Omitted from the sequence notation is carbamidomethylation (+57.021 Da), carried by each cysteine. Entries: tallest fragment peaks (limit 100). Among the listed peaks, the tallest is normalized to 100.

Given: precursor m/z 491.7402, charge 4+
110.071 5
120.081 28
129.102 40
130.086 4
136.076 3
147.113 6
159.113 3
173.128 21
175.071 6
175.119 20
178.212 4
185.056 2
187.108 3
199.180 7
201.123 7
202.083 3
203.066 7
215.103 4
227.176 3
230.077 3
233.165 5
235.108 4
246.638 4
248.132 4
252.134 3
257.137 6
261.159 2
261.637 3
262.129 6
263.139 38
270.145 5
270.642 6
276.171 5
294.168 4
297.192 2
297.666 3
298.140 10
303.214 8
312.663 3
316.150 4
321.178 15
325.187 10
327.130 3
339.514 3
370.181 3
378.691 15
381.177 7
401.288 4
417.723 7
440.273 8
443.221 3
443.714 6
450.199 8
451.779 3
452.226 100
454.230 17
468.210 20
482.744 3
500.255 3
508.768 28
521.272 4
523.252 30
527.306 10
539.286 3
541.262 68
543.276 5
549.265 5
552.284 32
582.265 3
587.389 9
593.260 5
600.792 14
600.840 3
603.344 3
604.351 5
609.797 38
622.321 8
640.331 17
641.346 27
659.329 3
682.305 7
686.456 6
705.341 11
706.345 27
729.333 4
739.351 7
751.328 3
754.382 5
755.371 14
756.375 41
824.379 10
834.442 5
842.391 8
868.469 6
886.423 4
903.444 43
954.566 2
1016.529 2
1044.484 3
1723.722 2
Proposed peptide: [Acetyl]-M[Oxidation]LQESVDSLFDNSHKR
Match probability: 0.90
Lower-ranked matches: n/a
Modified residues: acetylation on the N-terminus and oxidation on M1 | Molecular formula: C82H130N24O30S | Monoisotopic mass: 1962.9105 Da | Error: +10.8 ppm | Intensity explained: 52% | Measured neutral mass: 1962.932 Da
Peak labels: 175.119 y1, 303.214 y2, 440.273 y3, 527.306 y4, 641.346 y5, 321.178 y5(2+), 756.375 y6, 378.691 y6(2+), 903.444 y7, 452.226 y7(2+), 1016.529 y8, 508.768 y8(2+), 339.514 y8(3+), 552.284 y9(2+), 609.797 y10(2+), 659.329 y11(2+), 312.663 y5-17(2+), 739.351 y6-17, 370.181 y6-17(2+), 886.423 y7-17, 443.221 y7-18(2+), 443.714 y7-17(2+), 500.255 y8-17(2+), 543.276 y9-18(2+), 600.792 y10-18(2+), 159.113 internal SV-28, 173.128 internal SL-28, 175.071 internal DS-28, 185.056 internal DS-18, 187.108 internal SV, 201.123 internal SL, 202.083 internal NS, 203.066 internal DS, 215.103 internal VD, 230.077 internal DN, 233.165 internal LF-28, 261.159 internal LF, 298.140 internal ESV-18, 316.150 internal ESV, 110.071 imm. H, 120.081 imm. F

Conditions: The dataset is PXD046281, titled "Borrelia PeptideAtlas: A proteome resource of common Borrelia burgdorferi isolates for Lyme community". The sample comes from Borreliella burgdorferi. Sample details: run type: fraction series; strain: B31-5A4; extract: total proteome, high pH reversed-phase fractionation; fraction: fraction 3.